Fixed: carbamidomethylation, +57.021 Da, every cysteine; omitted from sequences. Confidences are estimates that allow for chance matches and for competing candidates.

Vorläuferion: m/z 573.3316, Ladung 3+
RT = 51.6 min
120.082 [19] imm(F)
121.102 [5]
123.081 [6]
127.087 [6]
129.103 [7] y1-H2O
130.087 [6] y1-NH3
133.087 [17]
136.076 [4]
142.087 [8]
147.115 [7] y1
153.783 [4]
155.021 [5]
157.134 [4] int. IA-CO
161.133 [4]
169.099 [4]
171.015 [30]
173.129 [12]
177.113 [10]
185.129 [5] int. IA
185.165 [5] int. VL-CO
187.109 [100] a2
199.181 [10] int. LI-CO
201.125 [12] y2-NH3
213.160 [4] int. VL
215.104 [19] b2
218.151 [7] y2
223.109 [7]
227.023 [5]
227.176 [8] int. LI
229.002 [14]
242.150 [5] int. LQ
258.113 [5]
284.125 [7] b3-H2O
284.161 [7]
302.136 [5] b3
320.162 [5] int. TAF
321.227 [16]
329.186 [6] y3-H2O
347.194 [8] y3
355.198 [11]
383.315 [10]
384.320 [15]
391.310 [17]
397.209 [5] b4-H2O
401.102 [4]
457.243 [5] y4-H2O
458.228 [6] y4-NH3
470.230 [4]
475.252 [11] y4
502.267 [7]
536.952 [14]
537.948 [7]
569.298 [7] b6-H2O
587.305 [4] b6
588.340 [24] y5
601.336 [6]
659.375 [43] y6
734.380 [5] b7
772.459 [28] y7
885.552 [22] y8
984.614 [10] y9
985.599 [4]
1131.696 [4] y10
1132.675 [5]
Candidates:
1) DVSLTAFVLIALQEAK, probability 0.99
Mods: none
Formula: C79H132N18O24
Monoisotopic mass: 1716.9662 Da
Precursor mass error: +3.9 ppm
Share of listed intensity explained: 61%
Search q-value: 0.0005
From protein: Complement C3 (C3, A0A9L0RG95)
Position in protein: 1213-1228
Taxon: Equus caballus
Observed mass: 1716.973 Da
Order not shown by the fragments: D1-V2, L4-A6

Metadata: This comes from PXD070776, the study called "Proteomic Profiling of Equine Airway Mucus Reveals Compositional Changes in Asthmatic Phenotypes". The sample originates from Equus caballus. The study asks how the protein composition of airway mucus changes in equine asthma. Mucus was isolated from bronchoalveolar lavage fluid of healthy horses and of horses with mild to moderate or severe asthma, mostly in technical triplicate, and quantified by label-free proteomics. Protease used: trypsin. Instrument: Q Exactive HF, HCD.